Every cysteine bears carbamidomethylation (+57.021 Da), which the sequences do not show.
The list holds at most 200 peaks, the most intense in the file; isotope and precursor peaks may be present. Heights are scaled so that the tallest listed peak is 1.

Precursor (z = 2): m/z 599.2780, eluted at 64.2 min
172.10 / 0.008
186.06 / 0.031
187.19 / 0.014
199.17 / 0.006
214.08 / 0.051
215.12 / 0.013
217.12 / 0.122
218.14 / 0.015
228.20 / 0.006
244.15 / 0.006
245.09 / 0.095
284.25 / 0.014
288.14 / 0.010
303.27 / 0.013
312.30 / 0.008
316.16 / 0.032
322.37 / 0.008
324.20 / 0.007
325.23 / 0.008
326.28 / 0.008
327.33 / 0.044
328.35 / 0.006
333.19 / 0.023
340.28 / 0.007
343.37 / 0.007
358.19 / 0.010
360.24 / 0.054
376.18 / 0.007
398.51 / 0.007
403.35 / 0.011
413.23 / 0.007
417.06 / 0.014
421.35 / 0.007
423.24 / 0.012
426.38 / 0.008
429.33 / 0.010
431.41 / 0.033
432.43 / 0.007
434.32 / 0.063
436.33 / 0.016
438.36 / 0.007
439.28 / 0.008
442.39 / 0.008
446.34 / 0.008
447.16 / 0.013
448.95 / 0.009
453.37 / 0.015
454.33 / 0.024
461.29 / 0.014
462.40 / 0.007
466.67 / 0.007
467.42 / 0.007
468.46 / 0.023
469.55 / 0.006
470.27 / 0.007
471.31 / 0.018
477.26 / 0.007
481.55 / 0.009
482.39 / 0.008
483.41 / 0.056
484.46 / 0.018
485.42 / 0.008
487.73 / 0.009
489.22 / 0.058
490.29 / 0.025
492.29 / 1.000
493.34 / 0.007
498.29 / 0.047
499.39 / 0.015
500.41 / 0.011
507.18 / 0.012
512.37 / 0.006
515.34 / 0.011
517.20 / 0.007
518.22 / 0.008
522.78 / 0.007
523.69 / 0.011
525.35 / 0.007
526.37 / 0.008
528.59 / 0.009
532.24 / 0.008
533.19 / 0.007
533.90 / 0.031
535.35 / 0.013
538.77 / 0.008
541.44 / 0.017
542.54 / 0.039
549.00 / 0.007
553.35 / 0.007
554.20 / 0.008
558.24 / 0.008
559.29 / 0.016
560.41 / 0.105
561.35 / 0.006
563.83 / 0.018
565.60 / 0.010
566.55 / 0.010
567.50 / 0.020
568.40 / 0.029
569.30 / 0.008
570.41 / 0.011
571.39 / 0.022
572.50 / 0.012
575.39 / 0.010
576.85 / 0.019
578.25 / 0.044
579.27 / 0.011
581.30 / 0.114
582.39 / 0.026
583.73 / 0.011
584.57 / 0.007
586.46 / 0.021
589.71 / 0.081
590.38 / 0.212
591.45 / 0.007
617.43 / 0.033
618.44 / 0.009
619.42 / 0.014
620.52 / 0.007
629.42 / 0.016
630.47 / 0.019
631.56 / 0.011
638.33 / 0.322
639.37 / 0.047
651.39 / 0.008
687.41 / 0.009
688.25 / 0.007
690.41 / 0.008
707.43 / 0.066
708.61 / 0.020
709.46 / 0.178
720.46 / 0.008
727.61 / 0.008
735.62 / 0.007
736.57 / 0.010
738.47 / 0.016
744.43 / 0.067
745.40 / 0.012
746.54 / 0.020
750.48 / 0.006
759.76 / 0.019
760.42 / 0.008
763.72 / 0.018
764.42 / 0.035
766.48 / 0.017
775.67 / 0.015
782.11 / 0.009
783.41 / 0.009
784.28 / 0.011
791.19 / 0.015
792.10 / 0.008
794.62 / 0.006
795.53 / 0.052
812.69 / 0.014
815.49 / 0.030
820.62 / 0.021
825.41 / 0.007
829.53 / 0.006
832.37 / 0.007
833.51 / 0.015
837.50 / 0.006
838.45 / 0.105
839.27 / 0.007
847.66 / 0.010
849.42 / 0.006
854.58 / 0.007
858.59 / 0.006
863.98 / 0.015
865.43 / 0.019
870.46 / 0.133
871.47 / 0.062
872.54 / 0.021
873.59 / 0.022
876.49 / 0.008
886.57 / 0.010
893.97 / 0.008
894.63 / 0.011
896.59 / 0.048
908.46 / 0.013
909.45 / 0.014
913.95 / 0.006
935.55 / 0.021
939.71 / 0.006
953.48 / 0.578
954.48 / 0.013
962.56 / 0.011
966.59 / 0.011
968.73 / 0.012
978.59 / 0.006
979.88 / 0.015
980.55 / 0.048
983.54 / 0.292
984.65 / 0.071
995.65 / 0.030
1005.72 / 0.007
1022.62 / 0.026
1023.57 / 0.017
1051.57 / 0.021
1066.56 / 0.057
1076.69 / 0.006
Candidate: MLDEAGFTDAK (0.99)
Elemental formula: C51H80N12O19S | Precursor error: +2.6 ppm | Explained intensity: 38% | Bond coverage: 10 of 10 | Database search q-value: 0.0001 | From protein: Nicotinate phosphoribosyltransferase (pncB, O32090) | Location: 279-289 | Organism: Bacillus subtilis | Measured neutral mass: 1196.541 Da | Order not fixed by the main ion series: none
Labelled peaks: 217.12 [a2]; 245.09 [b2]; 316.16 [y3-NH3]; 333.19 [y3]; 360.24 [b3]; 434.32 [y4]; 489.22 [b4]; 490.29 [b4 isotope]; 533.90 [y10^2]; 560.41 [b5]; 561.35 [b5 isotope]; 581.30 [y5]; 582.39 [y5 isotope]; 590.38 [parent-H2O^2]; 617.43 [b6]; 618.44 [b6 isotope]; 638.33 [y6]; 639.37 [y6 isotope]; 709.46 [y7]; 764.42 [b7]; 838.45 [y8]; 839.27 [y8 isotope]; 935.55 [y9-H2O]; 953.48 [y9]; 954.48 [y9 isotope]; 980.55 [b9]; 1051.57 [b10]; 1066.56 [y10]

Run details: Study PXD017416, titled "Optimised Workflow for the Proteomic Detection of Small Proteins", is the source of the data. In terms of species, the sample is from Bacillus subtilis subsp. subtilis str. 168. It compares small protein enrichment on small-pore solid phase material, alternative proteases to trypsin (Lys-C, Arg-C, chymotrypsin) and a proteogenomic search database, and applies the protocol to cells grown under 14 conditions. Recorded for this sample: strain: 168 trp+; material: cells; extract: trypsin digest; method: LTQ Orbitrap Elite, CID. Proteolysis was carried out with trypsin. MS/MS fragmentation: CID. Fragments were measured at unit resolution, so match them within 0.5 m/z.